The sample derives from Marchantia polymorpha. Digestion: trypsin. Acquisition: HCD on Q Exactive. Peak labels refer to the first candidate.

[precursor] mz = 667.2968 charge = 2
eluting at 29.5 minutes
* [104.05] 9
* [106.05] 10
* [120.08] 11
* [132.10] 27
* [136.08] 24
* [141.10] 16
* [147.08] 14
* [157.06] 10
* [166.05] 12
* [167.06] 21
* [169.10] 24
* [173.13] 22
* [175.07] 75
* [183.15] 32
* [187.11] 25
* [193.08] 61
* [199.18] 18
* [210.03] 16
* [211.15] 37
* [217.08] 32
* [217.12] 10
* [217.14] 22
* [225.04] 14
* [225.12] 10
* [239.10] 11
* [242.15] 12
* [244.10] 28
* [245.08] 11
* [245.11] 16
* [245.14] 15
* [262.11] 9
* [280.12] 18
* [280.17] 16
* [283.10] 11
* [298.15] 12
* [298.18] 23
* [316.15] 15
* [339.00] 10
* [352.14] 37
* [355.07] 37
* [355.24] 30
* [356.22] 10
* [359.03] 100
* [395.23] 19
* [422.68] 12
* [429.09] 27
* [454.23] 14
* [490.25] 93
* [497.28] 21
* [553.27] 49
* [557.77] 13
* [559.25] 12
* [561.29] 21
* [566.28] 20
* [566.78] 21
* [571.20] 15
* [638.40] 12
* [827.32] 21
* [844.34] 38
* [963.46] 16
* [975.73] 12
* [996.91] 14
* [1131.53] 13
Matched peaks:
mz,ion
106.05,y1
193.08,y2
280.12,y3
490.25,y5
561.29,y6
217.08,b2
175.07,y2-H2O
262.11,y3-H2O
571.20,b6-NH3
827.32,b9-NH3
280.17,internal-PLS-H2O
298.18,internal-PLS
Putative IDs:
#1 TDEGNAGQAPLSSS: fairly confident
Error: -0.2 ppm; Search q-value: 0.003; Observed mass: 1332.579 Da